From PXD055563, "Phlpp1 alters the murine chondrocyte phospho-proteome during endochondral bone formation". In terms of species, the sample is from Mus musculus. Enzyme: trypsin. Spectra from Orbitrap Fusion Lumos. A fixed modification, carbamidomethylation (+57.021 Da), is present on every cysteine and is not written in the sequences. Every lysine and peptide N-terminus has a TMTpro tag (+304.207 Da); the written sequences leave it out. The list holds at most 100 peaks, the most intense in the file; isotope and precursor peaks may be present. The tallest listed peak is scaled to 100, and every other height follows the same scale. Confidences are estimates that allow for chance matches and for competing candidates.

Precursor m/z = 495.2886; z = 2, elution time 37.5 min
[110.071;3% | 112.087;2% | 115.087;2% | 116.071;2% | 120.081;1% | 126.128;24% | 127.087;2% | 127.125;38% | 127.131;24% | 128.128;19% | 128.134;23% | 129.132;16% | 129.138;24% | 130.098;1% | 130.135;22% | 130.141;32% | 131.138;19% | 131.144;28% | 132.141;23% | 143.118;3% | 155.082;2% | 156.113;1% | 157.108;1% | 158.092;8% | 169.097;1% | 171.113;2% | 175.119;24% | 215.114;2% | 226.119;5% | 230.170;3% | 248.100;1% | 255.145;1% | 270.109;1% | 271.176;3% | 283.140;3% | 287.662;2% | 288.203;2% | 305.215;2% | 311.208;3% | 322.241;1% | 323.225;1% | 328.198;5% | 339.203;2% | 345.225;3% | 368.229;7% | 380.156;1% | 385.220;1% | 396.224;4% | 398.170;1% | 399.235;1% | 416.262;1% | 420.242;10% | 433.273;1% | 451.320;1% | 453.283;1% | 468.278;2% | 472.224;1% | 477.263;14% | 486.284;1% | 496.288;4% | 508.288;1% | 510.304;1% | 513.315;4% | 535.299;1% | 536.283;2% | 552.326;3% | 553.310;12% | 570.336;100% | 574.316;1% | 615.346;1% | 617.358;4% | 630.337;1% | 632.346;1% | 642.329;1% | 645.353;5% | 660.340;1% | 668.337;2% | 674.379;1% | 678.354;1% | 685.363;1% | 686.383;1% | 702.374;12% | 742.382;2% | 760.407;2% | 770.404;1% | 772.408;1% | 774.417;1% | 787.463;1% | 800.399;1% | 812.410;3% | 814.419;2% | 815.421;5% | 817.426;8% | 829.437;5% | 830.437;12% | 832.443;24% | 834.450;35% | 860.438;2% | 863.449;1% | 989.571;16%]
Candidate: DGPAGIR - tentative, 50%; DGPAGLR - tentative, 50%
Marked peaks, assuming the first: 175.119 y1, 288.203 y2, 345.225 y3, 416.262 y4, 513.315 y5, 570.336 y6, 420.242 b1, 477.263 b2, 574.316 b3, 645.353 b4, 702.374 b5, 157.108 y1-H2O, 158.092 y1-NH3, 271.176 y2-NH3, 328.198 y3-NH3, 399.235 y4-NH3, 553.310 y6-NH3, 617.358 a4, 674.379 a5, 486.284 precursor-H2O++, 989.571 precursor, 127.087 int GP-CO, 143.118 int GI-CO, 155.082 int GP, 169.097 int PA, 171.113 int GI, 226.119 int GPA, 283.140 int GPAG, 339.203 int PAGI, 112.087 Imm-R-NH3, 305.215 intact tag, 126.128 reporter ion, 127.125 reporter ion, 127.131 reporter ion, 128.128 reporter ion, 128.134 reporter ion, 129.132 reporter ion, 129.138 reporter ion, 130.135 reporter ion, 130.141 reporter ion, 131.138 reporter ion, 131.144 reporter ion, 132.141 reporter ion